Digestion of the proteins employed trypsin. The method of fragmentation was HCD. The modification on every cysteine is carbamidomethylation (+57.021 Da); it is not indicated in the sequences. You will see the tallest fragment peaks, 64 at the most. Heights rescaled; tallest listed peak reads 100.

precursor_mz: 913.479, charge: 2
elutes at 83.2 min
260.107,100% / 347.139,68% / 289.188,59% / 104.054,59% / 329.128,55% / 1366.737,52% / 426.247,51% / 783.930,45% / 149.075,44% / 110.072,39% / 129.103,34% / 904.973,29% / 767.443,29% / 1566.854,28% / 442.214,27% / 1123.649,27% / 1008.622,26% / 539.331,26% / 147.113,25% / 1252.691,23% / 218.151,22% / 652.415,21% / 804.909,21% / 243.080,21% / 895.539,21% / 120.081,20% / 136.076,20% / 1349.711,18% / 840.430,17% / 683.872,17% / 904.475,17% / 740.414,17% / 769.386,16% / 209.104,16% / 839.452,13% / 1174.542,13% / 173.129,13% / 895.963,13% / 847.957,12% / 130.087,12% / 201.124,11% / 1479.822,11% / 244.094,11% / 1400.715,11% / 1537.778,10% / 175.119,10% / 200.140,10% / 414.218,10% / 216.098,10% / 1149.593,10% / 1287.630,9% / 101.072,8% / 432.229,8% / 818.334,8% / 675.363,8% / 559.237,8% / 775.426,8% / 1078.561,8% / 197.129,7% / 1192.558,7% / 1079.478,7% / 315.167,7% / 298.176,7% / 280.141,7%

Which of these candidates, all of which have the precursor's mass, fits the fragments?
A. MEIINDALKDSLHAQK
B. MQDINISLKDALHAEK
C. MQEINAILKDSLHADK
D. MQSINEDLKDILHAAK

Final answer: D, MQSINEDLKDILHAAK. Looking at matched b and y ions, we get 3 for A, 6 for B, 6 for C and 28 for D.

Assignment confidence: secure
Peak annotations: 260.107 -> b2, 347.139 -> b3, 289.188 -> y3, 104.054 -> imm M, 329.128 -> b3-H2O, 1366.737 -> y12, 426.247 -> y4, 783.930 -> y14^2+, 110.072 -> imm H, 129.103 -> y1-H2O, 904.973 -> precursor-NH3^2+, 767.443 -> y7, 1566.854 -> y14, 442.214 -> b4-H2O, 1123.649 -> y10, 1008.622 -> y9, 539.331 -> y5, 147.113 -> y1, 1252.691 -> y11, 218.151 -> y2, 652.415 -> y6, 804.909 -> b14^2+, 243.080 -> b2-NH3, 895.539 -> y8, 1349.711 -> y12-NH3, 840.430 -> b15^2+, 683.872 -> y12^2+, 904.475 -> precursor-H2O^2+, 740.414 -> y13^2+, 769.386 -> b13^2+, 209.104 -> internal-HA, 839.452 -> y15-NH3^2+, 1174.542 -> b10, 847.957 -> y15^2+, 130.087 -> y1-NH3, 201.124 -> y2-NH3, 1479.822 -> y13, 244.094 -> internal-NE, 1400.715 -> b12, 1537.778 -> b13, 200.140 -> y2-H2O, 216.098 -> internal-QS, 1287.630 -> b11, 101.072 -> imm Q, 818.334 -> b7, 675.363 -> y12-NH3^2+, 315.167 -> internal-SIN, 280.141 -> internal-HAA